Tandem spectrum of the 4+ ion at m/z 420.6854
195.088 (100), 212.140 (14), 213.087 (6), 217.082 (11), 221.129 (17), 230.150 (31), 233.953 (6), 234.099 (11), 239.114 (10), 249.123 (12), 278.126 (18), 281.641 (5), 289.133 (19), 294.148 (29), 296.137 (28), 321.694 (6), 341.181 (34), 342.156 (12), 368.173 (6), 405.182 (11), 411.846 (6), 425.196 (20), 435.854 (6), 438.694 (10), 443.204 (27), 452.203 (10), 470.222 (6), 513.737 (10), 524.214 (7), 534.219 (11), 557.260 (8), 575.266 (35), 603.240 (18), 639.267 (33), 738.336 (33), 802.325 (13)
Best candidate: FGHTFC[Carbamidomethyl]KYSEEM[Oxidation]K, 0.90
Elemental formula: C74H106N18O23S2 | Bonds covered: 5 of 12 | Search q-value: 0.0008 | From protein: Transcriptional activator protein Pur-alpha (PURA, Q00577) | Protein positions: 267-279 | Protein's organism: Homo sapiens | Precursor neutral mass: 1678.712 Da
Peak annotations: y5-CH4SO at 575.266, y5 at 639.267, y6-CH4SO at 738.336, y2-CH4SO at 230.150, y2 at 294.148, int GHT at 296.137, b4 at 443.204, b4-H2O at 425.196, int GHT-H2O at 278.126, y6 at 802.325, b3 at 342.156, y3-H2O at 405.182, y4-H2O at 534.219

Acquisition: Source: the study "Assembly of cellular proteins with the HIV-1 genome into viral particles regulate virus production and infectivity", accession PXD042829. Sample organism: Homo sapiens. Sample conditions: strain: Jurkat Flp-In T-REx; material: GFP-trap immunoprecipitate from cell lysate. The digest was prepared with trypsin. Mass spectrometer used: Q Exactive. Multiply charged fragments may be listed at their singly charged m/z, since the data were charge-deconvoluted.